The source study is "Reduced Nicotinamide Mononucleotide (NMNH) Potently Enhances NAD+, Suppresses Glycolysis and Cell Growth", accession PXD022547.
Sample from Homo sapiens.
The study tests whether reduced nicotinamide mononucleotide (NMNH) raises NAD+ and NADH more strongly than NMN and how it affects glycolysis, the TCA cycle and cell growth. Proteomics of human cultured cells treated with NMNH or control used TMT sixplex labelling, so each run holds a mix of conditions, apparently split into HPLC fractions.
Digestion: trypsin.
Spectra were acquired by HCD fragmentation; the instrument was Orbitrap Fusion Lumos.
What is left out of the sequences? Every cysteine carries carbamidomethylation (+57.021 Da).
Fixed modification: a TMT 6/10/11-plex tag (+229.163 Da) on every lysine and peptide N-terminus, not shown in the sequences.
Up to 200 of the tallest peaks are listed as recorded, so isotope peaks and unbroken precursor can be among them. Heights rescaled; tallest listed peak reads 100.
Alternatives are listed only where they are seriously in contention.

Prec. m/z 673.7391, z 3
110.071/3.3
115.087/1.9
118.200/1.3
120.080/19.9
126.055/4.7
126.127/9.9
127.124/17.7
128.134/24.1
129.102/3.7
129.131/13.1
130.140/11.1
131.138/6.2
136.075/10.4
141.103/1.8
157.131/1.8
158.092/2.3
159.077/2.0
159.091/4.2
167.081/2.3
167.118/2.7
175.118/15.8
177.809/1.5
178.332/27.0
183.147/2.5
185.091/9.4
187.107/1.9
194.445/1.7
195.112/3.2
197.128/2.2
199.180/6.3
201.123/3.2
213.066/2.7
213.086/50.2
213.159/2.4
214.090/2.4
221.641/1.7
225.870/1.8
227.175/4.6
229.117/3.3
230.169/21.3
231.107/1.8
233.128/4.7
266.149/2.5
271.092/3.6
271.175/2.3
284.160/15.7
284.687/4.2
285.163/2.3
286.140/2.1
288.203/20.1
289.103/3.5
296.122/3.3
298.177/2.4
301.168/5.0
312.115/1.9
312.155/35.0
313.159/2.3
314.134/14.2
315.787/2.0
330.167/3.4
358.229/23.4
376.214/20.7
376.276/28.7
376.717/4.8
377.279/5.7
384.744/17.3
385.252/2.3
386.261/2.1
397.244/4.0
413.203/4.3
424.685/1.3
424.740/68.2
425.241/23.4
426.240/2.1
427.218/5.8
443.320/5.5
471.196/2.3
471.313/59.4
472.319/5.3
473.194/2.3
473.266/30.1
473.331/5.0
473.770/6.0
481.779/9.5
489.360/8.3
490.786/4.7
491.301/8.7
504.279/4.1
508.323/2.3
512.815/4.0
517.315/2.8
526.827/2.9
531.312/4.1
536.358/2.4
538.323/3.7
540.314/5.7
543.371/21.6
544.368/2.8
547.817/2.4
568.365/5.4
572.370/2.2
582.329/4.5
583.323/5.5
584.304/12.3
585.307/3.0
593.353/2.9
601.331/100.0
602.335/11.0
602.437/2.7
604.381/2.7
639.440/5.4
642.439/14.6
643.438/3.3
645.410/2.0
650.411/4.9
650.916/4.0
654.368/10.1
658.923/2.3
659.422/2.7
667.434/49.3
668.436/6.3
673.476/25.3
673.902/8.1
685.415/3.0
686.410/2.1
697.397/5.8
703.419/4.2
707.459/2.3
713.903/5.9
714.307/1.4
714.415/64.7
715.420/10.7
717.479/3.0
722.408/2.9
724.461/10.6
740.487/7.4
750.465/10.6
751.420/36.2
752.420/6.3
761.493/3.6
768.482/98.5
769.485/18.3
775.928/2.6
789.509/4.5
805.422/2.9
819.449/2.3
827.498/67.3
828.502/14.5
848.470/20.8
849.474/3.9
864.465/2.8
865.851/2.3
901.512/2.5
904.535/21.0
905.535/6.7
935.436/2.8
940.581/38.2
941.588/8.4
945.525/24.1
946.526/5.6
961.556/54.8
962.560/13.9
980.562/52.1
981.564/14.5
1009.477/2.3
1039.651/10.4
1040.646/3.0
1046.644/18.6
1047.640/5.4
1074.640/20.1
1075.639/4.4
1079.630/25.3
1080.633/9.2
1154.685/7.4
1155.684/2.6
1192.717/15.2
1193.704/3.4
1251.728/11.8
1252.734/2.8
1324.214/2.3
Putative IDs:
#1 QLPVTPDVLIIPSELR (99%)
Matched intensity: 57%
Peptide ends: one end was not made by the enzyme
Residues whose order the peaks leave open: S13-E14
Explained peaks: 126.127: tag reporter, 127.124: tag reporter, 128.134: tag reporter, 129.131: tag reporter, 130.140: tag reporter, 131.138: tag reporter, 158.092: y1-NH3, 167.081: int(PS-H2O), 175.118: y1, 185.091: int(PS), 197.128: int(PV), 199.180: int(LI-CO), 201.123: int(VT), 213.086: int(PD), 213.159: int(VL), 214.090: int(PD) iso1, 227.175: int(LI), 230.169: whole tag, 271.175: y2-NH3, 288.203: y2, 296.122: int(TPD-H2O), 298.177: int(PVT), 301.168: y5²⁺, 312.155: int(PDV), 313.159: int(PDV) iso1, 314.134: int(TPD), 330.167: int(SEL), 358.229: b1, 413.203: int(VTPD), 425.241: int(PDVL), 426.240: int(PDVL) iso1, 427.218: int(IPSE), 443.320: a2, 471.313: b2, 472.319: b2 iso1, 504.279: y4, 538.323: int(PDVLI), 568.365: b3, 583.323: y5-H2O, 584.304: y5-NH3, 585.307: y5-NH3 iso1, 601.331: y5, 602.335: y5 iso1, 639.440: a4, 650.411: b4-NH3, 667.434: b4, 668.436: b4 iso1, 714.415: y6, 715.420: y6 iso1, 740.487: a5, 750.465: b5-H2O, 768.482: b5, 769.485: b5 iso1, 827.498: y7, 828.502: y7 iso1, 940.581: y8, 941.588: y8 iso1, 980.562: b7, 981.564: b7 iso1, 1039.651: y9, 1040.646: y9 iso1, 1079.630: b8, 1080.633: b8 iso1, 1154.685: y10, 1155.684: y10 iso1, 1192.717: b9, 1251.728: y11, 1252.734: y11 iso1